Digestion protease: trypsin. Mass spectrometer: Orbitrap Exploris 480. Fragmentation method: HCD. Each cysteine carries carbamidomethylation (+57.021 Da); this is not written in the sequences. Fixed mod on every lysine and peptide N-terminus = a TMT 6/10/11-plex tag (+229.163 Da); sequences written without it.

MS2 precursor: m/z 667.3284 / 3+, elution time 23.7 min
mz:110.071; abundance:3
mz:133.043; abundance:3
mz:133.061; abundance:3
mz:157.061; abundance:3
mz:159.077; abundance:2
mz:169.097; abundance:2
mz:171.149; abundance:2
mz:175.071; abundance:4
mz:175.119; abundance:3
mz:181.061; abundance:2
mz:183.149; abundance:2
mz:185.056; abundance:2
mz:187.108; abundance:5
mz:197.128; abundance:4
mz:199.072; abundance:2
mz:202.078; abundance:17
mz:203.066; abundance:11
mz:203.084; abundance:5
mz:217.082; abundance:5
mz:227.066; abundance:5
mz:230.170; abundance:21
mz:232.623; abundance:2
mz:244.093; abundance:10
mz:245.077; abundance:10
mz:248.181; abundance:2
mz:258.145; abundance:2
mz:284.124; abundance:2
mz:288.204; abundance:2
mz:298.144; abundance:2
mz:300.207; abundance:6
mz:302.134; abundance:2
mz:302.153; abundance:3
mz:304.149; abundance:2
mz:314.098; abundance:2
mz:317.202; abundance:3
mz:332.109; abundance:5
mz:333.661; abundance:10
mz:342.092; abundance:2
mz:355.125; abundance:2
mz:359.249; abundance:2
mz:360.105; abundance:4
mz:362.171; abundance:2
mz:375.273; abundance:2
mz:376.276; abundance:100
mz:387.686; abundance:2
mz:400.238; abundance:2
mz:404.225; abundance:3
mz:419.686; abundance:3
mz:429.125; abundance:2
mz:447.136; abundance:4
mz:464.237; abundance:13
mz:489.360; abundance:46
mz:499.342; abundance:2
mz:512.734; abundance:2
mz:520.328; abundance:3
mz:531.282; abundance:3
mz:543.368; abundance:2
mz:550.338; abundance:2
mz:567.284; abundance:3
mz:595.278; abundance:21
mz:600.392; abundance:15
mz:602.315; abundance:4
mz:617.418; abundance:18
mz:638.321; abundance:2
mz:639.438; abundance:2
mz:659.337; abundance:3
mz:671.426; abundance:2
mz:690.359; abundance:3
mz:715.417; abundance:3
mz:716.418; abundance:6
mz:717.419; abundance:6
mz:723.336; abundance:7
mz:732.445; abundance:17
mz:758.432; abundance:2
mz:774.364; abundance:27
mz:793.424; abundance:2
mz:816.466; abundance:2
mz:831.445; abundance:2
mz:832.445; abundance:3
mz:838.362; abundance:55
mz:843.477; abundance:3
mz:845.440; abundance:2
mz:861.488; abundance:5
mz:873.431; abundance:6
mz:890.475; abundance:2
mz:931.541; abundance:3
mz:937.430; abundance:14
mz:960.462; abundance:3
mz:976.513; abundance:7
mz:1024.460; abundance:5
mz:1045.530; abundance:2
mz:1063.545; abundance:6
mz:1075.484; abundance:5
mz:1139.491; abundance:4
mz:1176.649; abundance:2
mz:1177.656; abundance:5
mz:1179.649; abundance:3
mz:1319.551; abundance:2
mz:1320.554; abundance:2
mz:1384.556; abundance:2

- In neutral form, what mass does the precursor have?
  M = (m/z − 1.00728) × 3 = 1998.963 Da.

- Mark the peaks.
    376.276 y1 +K
  489.360 y2 +I
  617.418 y3 +Q
  732.445 y4 +D
  861.488 y5 +E
  976.513 y6 +D
  1063.545 y7 +S
  317.202 b1 +S
  464.237 b2 +M(ox)
  595.278 b3 +M
  723.336 b5 +AG
  838.362 b6 +D
  937.430 b7 +V
  1024.460 b8 +S
  1139.491 b9 +D
  359.249 y1-NH3
  600.392 y3-NH3
  715.417 y4-NH3
  843.477 y5-H2O
  1045.530 y7-H2O
  400.238 b2-CH4SO
  531.282 b3-CH4SO
  602.315 b4-CH4SO
  659.337 b5-CH4SO
  774.364 b6-CH4SO
  873.431 b7-CH4SO
  960.462 b8-CH4SO
  567.284 a3
  169.097 internal VS-H2O
  175.071 internal SD-CO
  185.056 internal SD-H2O
  187.108 internal VS
  203.066 internal SD
  203.084 internal MA
  217.082 internal DE-CO
  227.066 internal DE-H2O
  244.093 internal DQ
  245.077 internal DE
  284.124 internal DVS-H2O
  302.134 internal DVS
  314.098 internal SDE-H2O
  332.109 internal SDE
  342.092 internal DED-H2O
  360.105 internal DED
  447.136 internal SDED
  230.170 intact tag

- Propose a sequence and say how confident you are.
  SM(ox)MAGDVSDEDQIK
Confidence: high, 95%

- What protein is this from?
  YceI family protein (EG352_21570, A0A1Z3VXK4, Chryseobacterium indologenes), residues 78 to 91 (not unique: other genes encoding it, 1).

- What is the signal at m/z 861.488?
  m/z 861.488: y5, the last 5 residues (EDQIK), charge 1+.

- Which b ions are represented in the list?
  b1, b2, b3, b5, b6, b7, b8 and b9.